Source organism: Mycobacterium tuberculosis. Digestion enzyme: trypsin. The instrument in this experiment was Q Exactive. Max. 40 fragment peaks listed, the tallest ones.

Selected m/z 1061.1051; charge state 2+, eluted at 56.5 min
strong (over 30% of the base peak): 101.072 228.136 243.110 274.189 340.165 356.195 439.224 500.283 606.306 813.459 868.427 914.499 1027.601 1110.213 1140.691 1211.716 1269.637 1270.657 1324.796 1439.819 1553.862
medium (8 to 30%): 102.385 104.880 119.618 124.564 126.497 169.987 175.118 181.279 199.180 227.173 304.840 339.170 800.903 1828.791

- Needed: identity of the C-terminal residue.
  Arginine [R].

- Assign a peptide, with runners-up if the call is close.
  LINGAVNDLALITGQKPEVR - confident

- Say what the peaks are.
  175.118 y1+ +R | 274.189 y2+ +V | 500.283 y4+ +PE | 813.459 y7+ +GQK | 914.499 y8+ +T | 1027.601 y9+ +I | 1140.691 y10+ +L | 1211.716 y11+ +A | 1324.796 y12+ +L | 1439.819 y13+ +D | 1553.862 y14+ +N | 227.173 b2+ +LI | 199.180 a2+ | 228.136 internal IN | 243.110 internal NGA | 356.195 internal INGA | 101.072 immonium Q

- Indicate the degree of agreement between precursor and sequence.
  Theoretical m/z 1061.1050; mass error +0.1 ppm.

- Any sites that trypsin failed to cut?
  No missed cleavages.